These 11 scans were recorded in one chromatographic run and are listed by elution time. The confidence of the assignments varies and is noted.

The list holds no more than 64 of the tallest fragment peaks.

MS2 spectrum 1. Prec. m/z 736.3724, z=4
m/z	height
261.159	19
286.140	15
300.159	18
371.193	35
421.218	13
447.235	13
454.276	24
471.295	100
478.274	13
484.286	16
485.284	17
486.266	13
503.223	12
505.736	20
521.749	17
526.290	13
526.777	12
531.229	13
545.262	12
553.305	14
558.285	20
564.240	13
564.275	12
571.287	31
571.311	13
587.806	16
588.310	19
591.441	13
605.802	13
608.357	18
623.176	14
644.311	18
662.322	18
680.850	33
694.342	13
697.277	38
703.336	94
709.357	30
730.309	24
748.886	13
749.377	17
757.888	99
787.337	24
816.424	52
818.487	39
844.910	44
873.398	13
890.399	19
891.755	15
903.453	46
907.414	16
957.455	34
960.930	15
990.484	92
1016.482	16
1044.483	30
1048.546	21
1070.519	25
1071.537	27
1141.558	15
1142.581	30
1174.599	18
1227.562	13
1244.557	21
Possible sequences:
#1 LAATEQYHQVLC[Propionamide]PGPSQDDPLHPLNK	0.90
Molecular formula: C129H200N36O41S
Theoretical neutral mass: 2941.4392 Da
Matched intensity: 31%
Taxon: Homo sapiens
Ions assigned:
261.159	y2
471.295	y4
521.749	b9^2+
571.287	b10^2+
608.357	y5
680.850	y12^2+
709.357	y13^2+
748.886	y14-18^2+
749.377	y14-17^2+
757.888	y14^2+
818.487	y7
844.910	y15^2+
1048.546	y9
1141.558	b10
1227.562	b22-18^2+

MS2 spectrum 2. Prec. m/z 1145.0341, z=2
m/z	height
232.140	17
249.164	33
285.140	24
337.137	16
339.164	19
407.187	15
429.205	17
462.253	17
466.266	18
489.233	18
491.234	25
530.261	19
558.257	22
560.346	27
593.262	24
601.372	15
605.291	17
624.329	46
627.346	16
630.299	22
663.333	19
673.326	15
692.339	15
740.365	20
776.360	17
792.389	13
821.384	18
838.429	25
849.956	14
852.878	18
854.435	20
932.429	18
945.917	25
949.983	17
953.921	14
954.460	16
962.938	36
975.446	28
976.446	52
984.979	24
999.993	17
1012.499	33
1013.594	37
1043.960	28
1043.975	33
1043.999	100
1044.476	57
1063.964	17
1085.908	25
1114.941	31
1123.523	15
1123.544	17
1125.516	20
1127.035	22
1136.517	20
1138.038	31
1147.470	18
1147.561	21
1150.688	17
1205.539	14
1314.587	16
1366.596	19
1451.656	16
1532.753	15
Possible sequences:
#1 TTPEYVFHC[Propionamide]QSAVMSATFAK	0.90
Molecular formula: C102H153N25O31S2
Theoretical neutral mass: 2288.0606 Da
Matched intensity: 29%
Taxon: Homo sapiens
Ions assigned:
407.187	int(SATF)
429.205	b4
466.266	y4
489.233	int(PEYV)
624.329	y6
673.326	b6-18
854.435	y8
953.921	b17-18^2+
962.938	b17^2+
975.446	b8
1012.499	y10
1043.999	y18^2+
1123.544	y11-17
1136.517	parent-17^2+
1314.587	y12
1451.656	y13

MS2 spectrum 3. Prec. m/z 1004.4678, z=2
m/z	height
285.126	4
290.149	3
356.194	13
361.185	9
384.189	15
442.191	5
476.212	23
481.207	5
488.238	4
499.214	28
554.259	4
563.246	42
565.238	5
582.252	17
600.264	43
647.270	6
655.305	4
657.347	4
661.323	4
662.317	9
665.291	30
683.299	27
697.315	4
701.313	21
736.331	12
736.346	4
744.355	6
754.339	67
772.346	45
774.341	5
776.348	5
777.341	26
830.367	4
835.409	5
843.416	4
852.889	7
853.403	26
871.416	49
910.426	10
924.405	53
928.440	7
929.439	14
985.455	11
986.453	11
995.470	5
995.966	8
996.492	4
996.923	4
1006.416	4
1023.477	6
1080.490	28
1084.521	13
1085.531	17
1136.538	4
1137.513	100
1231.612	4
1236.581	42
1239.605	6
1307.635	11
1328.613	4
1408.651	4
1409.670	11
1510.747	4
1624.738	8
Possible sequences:
#1 AIEEEEARM[Oxidation]REEESQR	0.90
Molecular formula: C78H130N26O34S
Theoretical neutral mass: 2006.8963 Da
Matched intensity: 32%
Taxon: Homo sapiens
Ions assigned:
554.259	b5-18
683.299	b6-18
701.313	b6
736.331	b12-18^2+
754.339	b7-18
772.346	b7
774.341	y12-18^2+
777.341	y6
910.426	b8-18
928.440	b8
995.470	parent-18^2+
995.966	parent-17^2+
1080.490	y8
1236.581	y9
1307.635	y10

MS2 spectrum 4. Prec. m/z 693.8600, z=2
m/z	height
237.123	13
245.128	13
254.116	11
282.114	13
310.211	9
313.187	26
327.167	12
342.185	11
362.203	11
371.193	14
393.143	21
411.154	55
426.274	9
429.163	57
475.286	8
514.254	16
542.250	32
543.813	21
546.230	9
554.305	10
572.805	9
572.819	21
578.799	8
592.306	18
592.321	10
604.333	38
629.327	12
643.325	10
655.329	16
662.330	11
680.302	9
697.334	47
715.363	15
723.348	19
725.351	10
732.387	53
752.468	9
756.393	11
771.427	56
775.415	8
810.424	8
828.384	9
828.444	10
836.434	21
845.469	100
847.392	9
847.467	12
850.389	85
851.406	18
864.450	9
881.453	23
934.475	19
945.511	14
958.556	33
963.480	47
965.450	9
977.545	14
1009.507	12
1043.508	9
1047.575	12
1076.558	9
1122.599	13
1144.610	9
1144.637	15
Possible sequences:
#1 [Gln->pyro-Glu]-QSTEILQELQSK	0.99
Molecular formula: C59H99N15O23
Theoretical neutral mass: 1385.7038 Da
Matched intensity: 38%
Taxon: Homo sapiens
Ions assigned:
282.114	b3-18
362.203	y3
371.193	int(LQE)
411.154	b4-18
429.163	b4
475.286	y4
514.254	a5
542.250	b5
604.333	y5
629.327	y11-18^2+
655.329	b6
715.363	y6-17
732.387	y6
828.444	y7-17
845.469	y7
958.556	y8

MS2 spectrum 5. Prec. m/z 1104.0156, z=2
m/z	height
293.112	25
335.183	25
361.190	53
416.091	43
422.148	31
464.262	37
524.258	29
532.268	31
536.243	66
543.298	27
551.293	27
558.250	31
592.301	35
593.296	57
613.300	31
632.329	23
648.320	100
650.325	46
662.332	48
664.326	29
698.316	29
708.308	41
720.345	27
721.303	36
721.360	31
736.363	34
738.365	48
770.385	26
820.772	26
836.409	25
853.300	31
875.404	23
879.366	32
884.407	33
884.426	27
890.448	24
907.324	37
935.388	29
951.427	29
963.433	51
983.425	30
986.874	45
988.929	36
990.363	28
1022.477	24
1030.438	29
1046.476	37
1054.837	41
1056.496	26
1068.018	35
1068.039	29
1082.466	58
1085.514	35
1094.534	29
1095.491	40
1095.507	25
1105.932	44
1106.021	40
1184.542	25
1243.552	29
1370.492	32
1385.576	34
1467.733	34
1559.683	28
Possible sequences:
#1 EYIIEGFENMPAAFM[Oxidation]GMLK	0.35
#2 EYIIEGFENMPAAFMGM[Oxidation]LK	0.20
Positional isomers that this scan does not fully resolve.
Ions assigned (best match):
293.112	b2
648.320	b5
884.426	y8
963.433	b8-18
1095.507	b9
1559.683	y14

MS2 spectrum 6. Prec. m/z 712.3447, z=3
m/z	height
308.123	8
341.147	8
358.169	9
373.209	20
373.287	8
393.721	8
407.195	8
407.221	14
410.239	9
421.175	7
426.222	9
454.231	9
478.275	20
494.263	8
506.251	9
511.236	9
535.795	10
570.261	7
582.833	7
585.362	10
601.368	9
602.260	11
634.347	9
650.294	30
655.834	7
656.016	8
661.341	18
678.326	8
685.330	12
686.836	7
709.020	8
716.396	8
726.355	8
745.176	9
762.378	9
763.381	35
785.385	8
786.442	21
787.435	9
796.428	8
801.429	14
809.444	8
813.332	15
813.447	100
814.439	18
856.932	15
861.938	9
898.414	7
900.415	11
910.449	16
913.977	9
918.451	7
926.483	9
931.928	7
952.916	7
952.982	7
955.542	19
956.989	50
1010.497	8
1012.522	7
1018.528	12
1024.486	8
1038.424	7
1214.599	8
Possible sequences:
#1 SHTVPYPDITNFLSVDC[Propionamide]R	0.90
Molecular formula: C94H143N25O30S
Theoretical neutral mass: 2134.0153 Da
Matched intensity: 15%
Taxon: Homo sapiens
Ions assigned:
650.294	y5
678.326	b12-17^2+
685.330	b6
686.836	b12^2+
763.381	y6
910.449	y7
1010.497	b9
1024.486	y8

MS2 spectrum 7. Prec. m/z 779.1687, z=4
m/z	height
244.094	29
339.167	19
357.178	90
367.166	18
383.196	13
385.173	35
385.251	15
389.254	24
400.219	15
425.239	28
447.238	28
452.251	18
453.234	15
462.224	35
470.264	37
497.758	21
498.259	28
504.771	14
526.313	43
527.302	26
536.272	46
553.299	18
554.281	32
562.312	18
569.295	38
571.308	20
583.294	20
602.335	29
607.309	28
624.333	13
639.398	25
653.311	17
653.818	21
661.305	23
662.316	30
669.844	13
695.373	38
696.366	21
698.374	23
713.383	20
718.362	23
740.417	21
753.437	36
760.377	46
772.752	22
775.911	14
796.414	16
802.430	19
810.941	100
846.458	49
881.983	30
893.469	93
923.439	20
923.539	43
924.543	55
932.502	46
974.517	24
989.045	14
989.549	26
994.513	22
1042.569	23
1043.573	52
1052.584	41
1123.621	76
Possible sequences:
#1 ALSDHHVYLEGTLLKPNMVTPGHAC[Propionamide]PIK picked at isotope +1	0.90
Molecular formula: C139H222N38O39S2
Theoretical neutral mass: 3111.5998 Da
Matched intensity: 26%
Ions assigned:
447.238	y8^2+
462.224	b8^2+
497.758	y9^2+
498.259	y9^2+ isotope
583.294	b10^2+
602.335	y5
653.311	b12-18^2+
653.818	b12-18^2+ isotope
661.305	b6
662.316	b12^2+
669.844	y12^2+
718.362	y13^2+
760.377	b7
796.414	y7
893.469	y8
923.439	b8
974.517	y18^2+
994.513	y9
Probably co-isolated: QDLLTAAPASEIAEGLNLHTIR/3 at m/z 778.42, with b2 244.094, b3 357.178, y3 389.254, b4 470.264, y4 526.313, b5 571.308, y5 639.398, b7 713.383, y6 753.437, y8 923.539, y9 1052.584, y10 1123.621

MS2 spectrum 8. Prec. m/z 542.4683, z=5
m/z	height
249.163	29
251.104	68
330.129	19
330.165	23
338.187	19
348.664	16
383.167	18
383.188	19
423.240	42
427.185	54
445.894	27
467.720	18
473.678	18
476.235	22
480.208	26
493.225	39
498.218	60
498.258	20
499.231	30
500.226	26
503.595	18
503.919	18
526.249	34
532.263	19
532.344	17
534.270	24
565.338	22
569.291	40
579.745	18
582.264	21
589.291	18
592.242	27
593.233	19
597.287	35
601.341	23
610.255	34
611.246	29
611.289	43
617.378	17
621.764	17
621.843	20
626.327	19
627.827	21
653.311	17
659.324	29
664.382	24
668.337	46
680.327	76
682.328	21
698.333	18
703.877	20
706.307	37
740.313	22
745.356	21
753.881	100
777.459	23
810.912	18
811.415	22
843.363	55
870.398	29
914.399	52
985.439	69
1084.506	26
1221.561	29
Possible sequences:
#1 APVDDVTLDYLTALHVAAHC[Propionamide]GHYR	0.99
Molecular formula: C120H182N34O36S
Theoretical neutral mass: 2707.3177 Da
Matched intensity: 50%
Taxon: Homo sapiens
Ions assigned:
330.129	int(VDD)
330.165	int(TLD)
338.187	y2
383.188	b4
480.208	b5-18
493.225	y8^2+
498.218	b5
526.249	int(PVDDV)
532.263	y4
569.291	a6
597.287	b6
611.289	y10^2+
659.324	y11-17^2+
668.337	b19^3+
680.327	b7-18
698.333	b7
706.307	y5
745.356	b21^3+
753.881	y13^2+
811.415	b8
843.363	y6
914.399	y7
985.439	y8
1084.506	y9
1221.561	y10

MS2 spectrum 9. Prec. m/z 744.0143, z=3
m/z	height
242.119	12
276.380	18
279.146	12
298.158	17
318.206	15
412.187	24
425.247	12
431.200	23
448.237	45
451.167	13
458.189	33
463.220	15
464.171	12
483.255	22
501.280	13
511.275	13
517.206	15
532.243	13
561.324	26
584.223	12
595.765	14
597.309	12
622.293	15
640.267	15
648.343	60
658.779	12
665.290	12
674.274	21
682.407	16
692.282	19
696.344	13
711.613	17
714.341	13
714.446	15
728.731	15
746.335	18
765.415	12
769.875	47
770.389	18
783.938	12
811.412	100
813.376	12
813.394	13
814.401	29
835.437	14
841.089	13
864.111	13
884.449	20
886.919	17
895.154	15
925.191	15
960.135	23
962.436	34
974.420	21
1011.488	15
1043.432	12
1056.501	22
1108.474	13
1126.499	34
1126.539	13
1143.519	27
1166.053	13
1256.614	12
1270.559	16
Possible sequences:
#1 DGDGIFSPGGAISNMYSIMAAR	0.90
Molecular formula: C95H148N26O32S2
Theoretical neutral mass: 2229.0194 Da
Matched intensity: 46%
Taxon: Homo sapiens
Ions assigned:
431.200	y4-17
448.237	y4
458.189	b5
463.220	y8-17^2+
483.255	int(PGGAIS)
561.324	y5
648.343	y6
674.274	b7-18
692.282	b7
769.875	y15^2+
811.412	y7
813.394	y16^2+
886.919	y17^2+
974.420	b11
1056.501	y9
1126.499	y10-17
1143.519	y10
1256.614	y11
1270.559	b14-18

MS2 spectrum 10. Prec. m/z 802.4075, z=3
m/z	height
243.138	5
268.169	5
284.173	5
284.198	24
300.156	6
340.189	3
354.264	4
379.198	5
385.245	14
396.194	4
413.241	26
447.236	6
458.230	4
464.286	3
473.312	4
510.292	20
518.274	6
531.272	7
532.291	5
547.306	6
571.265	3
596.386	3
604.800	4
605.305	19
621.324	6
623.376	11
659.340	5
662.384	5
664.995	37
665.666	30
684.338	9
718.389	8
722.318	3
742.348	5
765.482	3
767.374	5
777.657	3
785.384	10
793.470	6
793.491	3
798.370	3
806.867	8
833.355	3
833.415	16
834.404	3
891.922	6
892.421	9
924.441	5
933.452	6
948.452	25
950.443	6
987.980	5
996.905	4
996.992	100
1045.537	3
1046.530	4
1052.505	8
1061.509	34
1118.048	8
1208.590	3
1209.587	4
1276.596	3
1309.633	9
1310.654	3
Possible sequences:
#1 GLLEPLGLEC[Propionamide]TFIDDISAYHK	0.99
Molecular formula: C109H169N25O34S
Theoretical neutral mass: 2404.1984 Da
Matched intensity: 68%
Taxon: Homo sapiens
Ions assigned:
284.173	y2
284.198	b3
300.156	int(GLE)
340.189	int(LEP)
385.245	a4
413.241	b4
447.236	y3
510.292	b5
518.274	y4
531.272	y9^2+
604.800	y10^2+
605.305	y5
623.376	b6
662.384	b7-18
684.338	int(PLGLEC[Propionamide])
718.389	y6
742.348	y12^2+
765.482	a8
793.491	b8
798.370	y13-17^2+
806.867	y13^2+
833.415	y7
891.922	y15^2+
892.421	y15^2+ isotope
948.452	y8
987.980	y17-18^2+
996.992	y17^2+
1052.505	y18-18^2+
1061.509	y9
1118.048	y19^2+
1208.590	y10
1209.587	y10 isotope
1309.633	y11

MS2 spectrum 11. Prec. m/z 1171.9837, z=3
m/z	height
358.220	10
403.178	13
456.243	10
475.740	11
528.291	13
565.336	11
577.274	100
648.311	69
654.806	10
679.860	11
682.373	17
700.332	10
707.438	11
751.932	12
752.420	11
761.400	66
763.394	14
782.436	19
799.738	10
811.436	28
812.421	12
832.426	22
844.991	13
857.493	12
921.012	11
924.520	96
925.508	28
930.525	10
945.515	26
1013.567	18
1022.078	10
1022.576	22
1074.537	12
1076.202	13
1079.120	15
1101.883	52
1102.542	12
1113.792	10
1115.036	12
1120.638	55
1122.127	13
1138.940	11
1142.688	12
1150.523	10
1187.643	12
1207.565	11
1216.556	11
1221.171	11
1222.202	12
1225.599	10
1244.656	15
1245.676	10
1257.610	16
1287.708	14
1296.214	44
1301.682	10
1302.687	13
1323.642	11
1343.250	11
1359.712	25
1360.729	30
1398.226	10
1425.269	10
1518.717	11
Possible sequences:
#1 AVINDIANLPVPTIAAIDGLALGGGLELALAC[Propionamide]DIR	0.90
Molecular formula: C156H265N41O48S
Theoretical neutral mass: 3512.9276 Da
Matched intensity: 44%
Taxon: Homo sapiens
Ions assigned:
456.243	int(INDI)
577.274	y4
648.311	y5
679.860	y13^2+
761.400	y6
763.394	y15-17^2+
811.436	b8
832.426	y7
924.520	b9
945.515	y8
1120.638	b11
1187.643	y10
1244.656	y11
1301.682	y12
1302.687	y12 isotope
1343.250	y27-18^2+

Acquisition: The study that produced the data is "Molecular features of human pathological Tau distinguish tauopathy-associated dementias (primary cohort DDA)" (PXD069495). The sample analysed here came from Homo sapiens. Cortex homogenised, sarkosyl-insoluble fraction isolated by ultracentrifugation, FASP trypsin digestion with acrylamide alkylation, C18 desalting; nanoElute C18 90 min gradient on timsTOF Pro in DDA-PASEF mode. Sample conditions: material: cerebral cortex; clinical group: Alzheimer disease; extract: sarkosyl-insoluble fraction. Protease used: trypsin. The mass spectrometer used for acquisition was timsTOF Pro.